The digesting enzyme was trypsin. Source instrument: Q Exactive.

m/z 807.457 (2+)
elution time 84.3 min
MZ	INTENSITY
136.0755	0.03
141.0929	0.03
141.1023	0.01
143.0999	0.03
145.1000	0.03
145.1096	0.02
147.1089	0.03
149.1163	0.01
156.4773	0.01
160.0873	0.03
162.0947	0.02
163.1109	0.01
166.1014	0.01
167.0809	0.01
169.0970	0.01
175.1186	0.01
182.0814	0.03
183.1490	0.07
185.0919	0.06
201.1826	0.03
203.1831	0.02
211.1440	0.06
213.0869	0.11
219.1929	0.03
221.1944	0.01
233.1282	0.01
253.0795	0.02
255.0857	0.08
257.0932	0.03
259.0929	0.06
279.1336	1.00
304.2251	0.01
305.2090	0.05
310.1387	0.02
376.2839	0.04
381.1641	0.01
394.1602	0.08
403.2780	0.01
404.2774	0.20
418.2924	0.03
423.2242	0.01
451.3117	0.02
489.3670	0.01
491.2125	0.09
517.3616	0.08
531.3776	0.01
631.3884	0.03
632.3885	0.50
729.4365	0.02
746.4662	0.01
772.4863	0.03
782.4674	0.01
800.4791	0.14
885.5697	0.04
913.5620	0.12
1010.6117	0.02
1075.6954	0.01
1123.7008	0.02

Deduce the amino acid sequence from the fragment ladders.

Converting the precursor at m/z 807.457 (2+) to neutral mass gives 1612.899 Da.

The y ions, taken from the C-terminus, build up from water plus a proton (19.018):
y1 182.0814: +163.0636 = Y
y2 279.1336: +97.0522 = P
y3 394.1602: +115.0266 = D
y4 491.2125: +97.0523 = P
MH+ exceeds the last y ion by 1122.69, corresponding to residues not identified by this step

b ladder (N-terminus first), start = proton (1.007):
b1 404.2774: +403.2701 = V with the terminal +304.21
b2 517.3616: +113.0842 = L/I
b3 632.3885: +115.0269 = D
b4 729.4365: +97.0480 = P
b5 800.4791: +71.0426 = A
b6 913.5620: +113.0829 = L/I
b7 1010.6117: +97.0497 = P
b8 1123.7008: +113.0891 = L/I

For the matched peptide, [iTRAQ8plex]-VLDPAIPIPDPY, the calculated mass is 1612.902 Da. The masses do not tell L from I, so that choice is not read from the ladders.

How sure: firm
Ion assignments:
y1 182.0814
y2 279.1336
y3 394.1602
y4 491.2125
b1 404.2774
b2 517.3616
b3 632.3885
b4 729.4365
b5 800.4791
b6 913.5620
b7 1010.6117
b8 1123.7008
b5-H2O 782.4674
a1 376.2839
a2 489.3670
a5 772.4863
a6 885.5697
internal PA-CO 141.1023
internal PA 169.0970
internal IP-CO 183.1490
internal DP-CO 185.0919
internal IP 211.1440
internal DP 213.0869
internal PDP 310.1387
internal PIPD 423.2242
imm(Y) 136.0755
cleaved tag 305.2090